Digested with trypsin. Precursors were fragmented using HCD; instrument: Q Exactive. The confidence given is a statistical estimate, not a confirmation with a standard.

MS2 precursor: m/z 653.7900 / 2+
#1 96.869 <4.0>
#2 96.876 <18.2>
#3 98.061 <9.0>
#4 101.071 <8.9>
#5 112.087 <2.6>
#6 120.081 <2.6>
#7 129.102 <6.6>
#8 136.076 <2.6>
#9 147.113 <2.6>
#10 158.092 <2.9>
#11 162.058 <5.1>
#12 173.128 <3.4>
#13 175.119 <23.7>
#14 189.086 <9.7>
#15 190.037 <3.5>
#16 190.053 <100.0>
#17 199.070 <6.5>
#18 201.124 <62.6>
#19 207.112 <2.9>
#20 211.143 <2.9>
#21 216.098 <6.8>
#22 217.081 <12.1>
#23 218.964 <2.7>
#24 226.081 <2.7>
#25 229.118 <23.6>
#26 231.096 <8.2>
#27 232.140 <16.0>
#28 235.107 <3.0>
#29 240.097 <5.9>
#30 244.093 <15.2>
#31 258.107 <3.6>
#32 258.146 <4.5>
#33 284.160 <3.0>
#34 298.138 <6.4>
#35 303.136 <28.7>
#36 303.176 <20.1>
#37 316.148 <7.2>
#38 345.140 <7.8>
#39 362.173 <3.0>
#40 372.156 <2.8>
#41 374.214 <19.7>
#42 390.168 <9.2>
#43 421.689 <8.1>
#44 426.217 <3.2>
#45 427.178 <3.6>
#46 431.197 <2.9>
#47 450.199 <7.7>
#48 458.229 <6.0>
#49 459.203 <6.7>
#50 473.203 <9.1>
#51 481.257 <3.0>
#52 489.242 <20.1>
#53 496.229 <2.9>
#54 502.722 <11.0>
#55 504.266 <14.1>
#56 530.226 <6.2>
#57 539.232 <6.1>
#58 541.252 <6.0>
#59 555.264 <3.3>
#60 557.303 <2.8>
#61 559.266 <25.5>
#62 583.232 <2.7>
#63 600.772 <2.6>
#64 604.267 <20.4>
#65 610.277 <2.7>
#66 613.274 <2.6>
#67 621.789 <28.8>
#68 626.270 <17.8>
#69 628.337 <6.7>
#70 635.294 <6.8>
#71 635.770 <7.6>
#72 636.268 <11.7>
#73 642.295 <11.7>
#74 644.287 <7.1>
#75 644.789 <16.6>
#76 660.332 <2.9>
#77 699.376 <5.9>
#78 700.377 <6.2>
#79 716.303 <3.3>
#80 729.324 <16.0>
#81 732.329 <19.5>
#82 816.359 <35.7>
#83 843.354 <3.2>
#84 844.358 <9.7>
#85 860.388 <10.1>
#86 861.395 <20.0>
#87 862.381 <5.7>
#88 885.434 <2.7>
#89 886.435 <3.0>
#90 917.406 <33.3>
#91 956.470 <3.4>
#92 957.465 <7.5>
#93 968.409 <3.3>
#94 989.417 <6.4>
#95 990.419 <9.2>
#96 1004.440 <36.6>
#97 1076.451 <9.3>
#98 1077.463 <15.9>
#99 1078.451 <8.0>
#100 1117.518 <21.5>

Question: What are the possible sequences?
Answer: (+42.01)-M(+15.99)LSTSSSENHR, 99%

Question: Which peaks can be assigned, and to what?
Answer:
175.119  y1 +R
426.217  y3 +NH
555.264  y4 +E
642.295  y5 +S
729.324  y6 +S
816.359  y7 +S
917.406  y8 +T
459.203  y8 2+
1004.440  y9 +S
502.722  y9 2+
1117.518  y10 +L
559.266  y10 2+
190.053  b1 +(+42.01)-M(+15.99)
303.136  b2 +L
390.168  b3 +S
158.092  y1-NH3
450.199  y8-H2O 2+
372.156  b3-H2O
473.203  b4-H2O
162.058  a1
362.173  a3
621.789  p-CH4SO 2+
644.789  p-H2O 2+
112.087  immonium R-NH3

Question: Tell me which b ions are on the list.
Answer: b1, b2 and b3.

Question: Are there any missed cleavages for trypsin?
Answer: It has none.